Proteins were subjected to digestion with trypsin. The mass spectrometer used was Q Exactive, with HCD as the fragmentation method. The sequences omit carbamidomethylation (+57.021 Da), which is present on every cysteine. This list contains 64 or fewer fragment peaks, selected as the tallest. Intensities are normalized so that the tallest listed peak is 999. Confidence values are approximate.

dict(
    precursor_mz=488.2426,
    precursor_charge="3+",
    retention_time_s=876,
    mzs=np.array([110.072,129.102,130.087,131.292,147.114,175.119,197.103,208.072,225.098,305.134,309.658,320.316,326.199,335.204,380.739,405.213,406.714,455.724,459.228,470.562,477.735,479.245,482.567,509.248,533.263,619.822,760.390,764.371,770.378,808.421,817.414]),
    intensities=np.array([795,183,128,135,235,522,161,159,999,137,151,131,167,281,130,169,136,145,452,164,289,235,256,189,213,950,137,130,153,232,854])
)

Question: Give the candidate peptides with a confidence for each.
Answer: SHGNLHGNLQTER
Certainty: confident

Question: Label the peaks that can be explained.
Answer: 175.119 [y1] | 405.213 [y3] | 533.263 [y4] | 760.390 [y6] | 817.414 [y7] | 477.735 [y8++] | 619.822 [y11++] | 459.228 [y12+++] | 225.098 [b2] | 509.248 [b5] | 197.103 [a2] | 482.567 [precursor-NH3+++] | 110.072 [imm(H)]